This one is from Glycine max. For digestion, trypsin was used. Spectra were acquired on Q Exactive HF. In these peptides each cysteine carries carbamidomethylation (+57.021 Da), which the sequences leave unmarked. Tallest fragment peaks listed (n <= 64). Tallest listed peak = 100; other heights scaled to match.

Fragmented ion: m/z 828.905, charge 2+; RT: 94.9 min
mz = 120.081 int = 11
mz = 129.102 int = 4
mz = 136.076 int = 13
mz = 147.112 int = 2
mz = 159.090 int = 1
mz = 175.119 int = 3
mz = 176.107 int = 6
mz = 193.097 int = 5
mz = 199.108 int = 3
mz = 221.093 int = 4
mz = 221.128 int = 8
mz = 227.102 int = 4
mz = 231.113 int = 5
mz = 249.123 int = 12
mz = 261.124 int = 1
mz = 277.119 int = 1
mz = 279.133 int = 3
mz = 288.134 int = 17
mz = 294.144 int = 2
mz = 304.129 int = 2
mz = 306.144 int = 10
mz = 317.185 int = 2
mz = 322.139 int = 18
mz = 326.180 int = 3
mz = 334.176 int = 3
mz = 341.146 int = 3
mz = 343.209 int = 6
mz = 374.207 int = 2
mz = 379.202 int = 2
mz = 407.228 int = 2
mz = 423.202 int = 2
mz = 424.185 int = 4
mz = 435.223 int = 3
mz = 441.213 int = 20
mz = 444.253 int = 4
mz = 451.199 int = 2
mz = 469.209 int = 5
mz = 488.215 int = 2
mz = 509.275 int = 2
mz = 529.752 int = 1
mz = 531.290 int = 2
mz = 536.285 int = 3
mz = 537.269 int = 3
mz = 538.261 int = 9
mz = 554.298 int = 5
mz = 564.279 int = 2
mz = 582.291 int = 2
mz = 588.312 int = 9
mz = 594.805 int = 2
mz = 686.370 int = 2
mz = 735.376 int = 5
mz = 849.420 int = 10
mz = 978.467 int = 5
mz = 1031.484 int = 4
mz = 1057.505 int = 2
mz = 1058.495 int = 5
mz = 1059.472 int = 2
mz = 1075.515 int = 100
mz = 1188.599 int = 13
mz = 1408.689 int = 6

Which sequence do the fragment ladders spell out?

The neutral mass is 1655.795 Da for the 2+ precursor at m/z 828.905.

y series, read from the C-terminus, starting from water plus a proton (19.018):
y1 175.119: +156.101 = R
y3 343.209: +168.090 = possibly A + P (order not shown)
y4 444.253: +101.044 = T
y5 531.290: +87.037 = S
y6 588.312: +57.022 = G
y7 735.376: +147.064 = F
y8 849.420: +114.044 = N
y9 978.467: +129.047 = E
y10 1075.515: +97.048 = P
y11 1188.599: +113.084 = L/I
y13 1408.689: +220.090 = possibly G + Y (order not shown)
Going from the last y ion to the whole peptide (MH+): 248.11 = possibly F + T (order not shown)

b ions read from the N-terminal end; the starting point is a proton (1.007):
b2 249.123: +248.116 = possibly F + T (order not shown)
b3 306.144: +57.021 = G
b4 469.209: +163.065 = Y
b5 582.291: +113.082 = L/I

Sequence with mass gaps: {248.116}GYLPENFGST{168.090}R. Each L may be isoleucine.

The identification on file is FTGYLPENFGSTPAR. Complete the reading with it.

The gap of 248.116 is FT, calculated 248.116.
The gap of 168.090 is PA, calculated 168.090.
Its calculated mass is 1655.794 Da, and the precursor gives 1655.795.

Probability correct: 99%
Annotated peaks:
120.081 → immonium F
136.076 → immonium Y
175.119 → y1
193.097 → int GY-CO
199.108 → int TP
221.093 → int GY
221.128 → a2
227.102 → int PE
231.113 → b2-H2O
249.123 → b2
288.134 → b3-H2O
304.129 → int TGY-H2O
306.144 → b3
322.139 → int TGY
326.180 → y3-NH3
334.176 → int GYL
341.146 → int PEN
343.209 → y3
374.207 → int YLP
435.223 → int TGYL
441.213 → a4
444.253 → y4
451.199 → b4-H2O
469.209 → b4
488.215 → int PENF
529.752 → y10-NH3^2+
531.290 → y5
538.261 → y10^2+
554.298 → a5
564.279 → b5-H2O
582.291 → b5
588.312 → y6
594.805 → y11^2+
735.376 → y7
849.420 → y8
978.467 → y9
1057.505 → y10-H2O
1058.495 → y10-NH3
1075.515 → y10
1188.599 → y11
1408.689 → y13